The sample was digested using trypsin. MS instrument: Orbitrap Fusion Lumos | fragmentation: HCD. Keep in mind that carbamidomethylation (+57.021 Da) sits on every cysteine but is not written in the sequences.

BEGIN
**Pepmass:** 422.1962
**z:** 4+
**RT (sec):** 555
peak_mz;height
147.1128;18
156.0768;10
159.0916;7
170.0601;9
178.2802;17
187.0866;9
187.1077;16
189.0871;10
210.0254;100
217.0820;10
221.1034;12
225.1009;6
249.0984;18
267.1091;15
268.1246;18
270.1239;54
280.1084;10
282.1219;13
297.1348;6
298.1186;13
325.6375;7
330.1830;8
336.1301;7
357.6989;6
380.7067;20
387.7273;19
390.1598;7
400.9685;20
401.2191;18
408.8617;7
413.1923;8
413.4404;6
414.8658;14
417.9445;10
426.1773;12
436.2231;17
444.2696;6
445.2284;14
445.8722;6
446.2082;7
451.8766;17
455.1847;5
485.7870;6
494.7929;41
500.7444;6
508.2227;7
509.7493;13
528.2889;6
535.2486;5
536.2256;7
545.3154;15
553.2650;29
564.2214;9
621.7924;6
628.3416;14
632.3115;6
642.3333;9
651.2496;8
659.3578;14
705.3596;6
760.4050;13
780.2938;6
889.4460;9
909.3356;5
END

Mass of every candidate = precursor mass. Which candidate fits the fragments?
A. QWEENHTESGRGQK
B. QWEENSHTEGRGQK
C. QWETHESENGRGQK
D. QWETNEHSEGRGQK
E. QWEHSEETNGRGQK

Option E. The b and y ion matches total 4 for A, 4 for B, 6 for C, 4 for D and 12 for E.

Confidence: firm, 99%
Explained peaks: 553.2650: y10²⁺, 380.7067: y7²⁺, 147.1128: y1, 436.2231: y8-H2O²⁺, 545.3154: y5, 659.3578: y6, 445.2284: y8²⁺, 414.8658: y11³⁺, 760.4050: y7, 282.1219: b4-H2O²⁺, 298.1186: b2-NH3, 509.7493: y9²⁺, 426.1773: b3-H2O, 564.2214: b4-NH3, 642.3333: y6-NH3, 889.4460: y8, 330.1830: y6²⁺, 651.2496: b5-NH3, 159.0916: imm(W), 390.1598: b6-H2O²⁺, 325.6375: b5-H2O²⁺, 528.2889: y5-NH3, 500.7444: y9-H2O²⁺, 621.7924: y11²⁺, 297.1348: b2-H2O, 780.2938: b6-NH3, 909.3356: b7-NH3